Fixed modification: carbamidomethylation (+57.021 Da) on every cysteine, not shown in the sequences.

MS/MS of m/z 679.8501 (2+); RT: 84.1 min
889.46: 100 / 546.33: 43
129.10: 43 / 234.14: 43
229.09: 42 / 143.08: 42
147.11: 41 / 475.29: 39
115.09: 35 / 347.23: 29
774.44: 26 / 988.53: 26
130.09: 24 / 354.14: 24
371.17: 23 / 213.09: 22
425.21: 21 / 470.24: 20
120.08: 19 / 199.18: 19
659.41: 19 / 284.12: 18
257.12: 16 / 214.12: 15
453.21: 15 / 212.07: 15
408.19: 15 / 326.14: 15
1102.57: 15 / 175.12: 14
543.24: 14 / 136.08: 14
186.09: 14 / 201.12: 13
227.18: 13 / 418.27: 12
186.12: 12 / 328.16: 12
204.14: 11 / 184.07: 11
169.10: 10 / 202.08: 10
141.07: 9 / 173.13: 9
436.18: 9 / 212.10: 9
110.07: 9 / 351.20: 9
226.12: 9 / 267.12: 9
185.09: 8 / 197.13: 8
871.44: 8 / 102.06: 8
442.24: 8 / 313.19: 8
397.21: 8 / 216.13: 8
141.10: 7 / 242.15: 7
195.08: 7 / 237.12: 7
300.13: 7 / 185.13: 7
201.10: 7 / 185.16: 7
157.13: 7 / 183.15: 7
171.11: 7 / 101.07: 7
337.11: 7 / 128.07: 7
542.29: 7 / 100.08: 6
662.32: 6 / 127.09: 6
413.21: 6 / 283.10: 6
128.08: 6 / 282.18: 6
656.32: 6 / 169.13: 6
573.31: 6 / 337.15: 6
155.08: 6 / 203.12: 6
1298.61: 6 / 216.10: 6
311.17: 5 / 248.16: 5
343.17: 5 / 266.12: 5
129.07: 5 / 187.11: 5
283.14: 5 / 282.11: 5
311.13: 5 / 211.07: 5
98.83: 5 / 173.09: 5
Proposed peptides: {"AANNVDDLAGALSK": 0.99}
Modified residues: none
Theoretical neutral mass: 1357.6838 Da
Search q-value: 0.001
Peptide ends: one end was not made by the enzyme
Order taken from the database: none
Identified fragments: {"y(1)+": 147.11, "y(2)+": 234.14, "y(3)+": 347.23, "y(4)+": 418.27, "y(5)+": 475.29, "y(6)+": 546.33, "y(7)+": 659.41, "y(8)+": 774.44, "y(9)+": 889.46, "y(10)+": 988.53, "y(11)+": 1102.57, "b(2)+": 143.08, "b(3)+": 257.12, "b(4)+": 371.17, "b(5)+": 470.24, "y(1)-H2O+": 129.10, "y(1)-NH3+": 130.09, "y(2)-H2O+": 216.13, "y(9)-H2O+": 871.44, "b(4)-NH3+": 354.14, "b(5)-NH3+": 453.21, "a(2)+": 115.09, "a(4)+": 343.17, "a(5)+": 442.24, "internal AG-CO": 101.07, "internal AG": 129.07, "internal LA-CO": 157.13, "internal LS-CO": 173.13, "internal LA": 185.13, "internal AN": 186.09, "internal NV-CO": 186.12, "internal NN-CO": 201.10, "internal LS": 201.12, "internal NV": 214.12, "internal NN": 229.09, "internal LAG": 242.15, "internal ANN": 300.13, "internal LAGA": 313.19, "internal NNV": 328.16}

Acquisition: The sample was prepared from Taeniopygia guttata. Recorded for this sample: run type: fraction series; extract: RIPA buffer protein extract, SDS-PAGE in-gel tryptic digest. Proteins were subjected to digestion with trypsin. Precursors were fragmented using HCD; instrument: Q Exactive.